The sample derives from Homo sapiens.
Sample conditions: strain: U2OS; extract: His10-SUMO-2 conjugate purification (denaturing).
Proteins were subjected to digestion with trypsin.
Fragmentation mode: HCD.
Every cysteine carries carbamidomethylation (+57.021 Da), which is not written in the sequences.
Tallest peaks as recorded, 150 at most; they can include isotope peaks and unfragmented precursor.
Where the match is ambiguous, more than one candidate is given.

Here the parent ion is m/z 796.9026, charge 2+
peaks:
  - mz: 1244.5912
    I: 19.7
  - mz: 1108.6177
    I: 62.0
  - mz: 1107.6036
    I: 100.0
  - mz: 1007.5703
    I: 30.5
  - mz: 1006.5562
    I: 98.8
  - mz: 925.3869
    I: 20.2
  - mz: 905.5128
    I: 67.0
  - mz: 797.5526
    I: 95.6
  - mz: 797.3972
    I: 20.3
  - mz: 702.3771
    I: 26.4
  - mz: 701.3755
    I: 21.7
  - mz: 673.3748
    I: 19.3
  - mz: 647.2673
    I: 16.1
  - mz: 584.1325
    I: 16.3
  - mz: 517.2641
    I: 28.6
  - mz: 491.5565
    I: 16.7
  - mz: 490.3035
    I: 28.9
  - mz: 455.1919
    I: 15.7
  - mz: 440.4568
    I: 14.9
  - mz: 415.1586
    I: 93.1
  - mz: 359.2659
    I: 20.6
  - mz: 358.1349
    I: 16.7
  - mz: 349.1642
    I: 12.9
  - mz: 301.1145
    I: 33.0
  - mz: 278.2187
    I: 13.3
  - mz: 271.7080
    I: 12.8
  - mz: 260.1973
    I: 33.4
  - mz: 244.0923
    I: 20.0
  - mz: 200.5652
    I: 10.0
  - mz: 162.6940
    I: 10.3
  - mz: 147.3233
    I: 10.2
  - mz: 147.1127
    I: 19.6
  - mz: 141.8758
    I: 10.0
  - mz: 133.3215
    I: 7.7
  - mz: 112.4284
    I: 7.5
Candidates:
  [Carbamyl]-AEGGGATTSTQVMVIK: near certain, 99%
Backbone bonds with an ion: 11 of 15
Neutral mass: 1591.791 Da
Order not shown by the fragments: A1-E2, S9-V12
Ions assigned: 147.1127 y1, 244.0923 b2, 260.1973 y2, 301.1145 b3, 358.1349 b4, 359.2659 y3, 415.1586 b5, 490.3035 y4, 905.5128 y8, 1006.5562 y9, 1107.6036 y10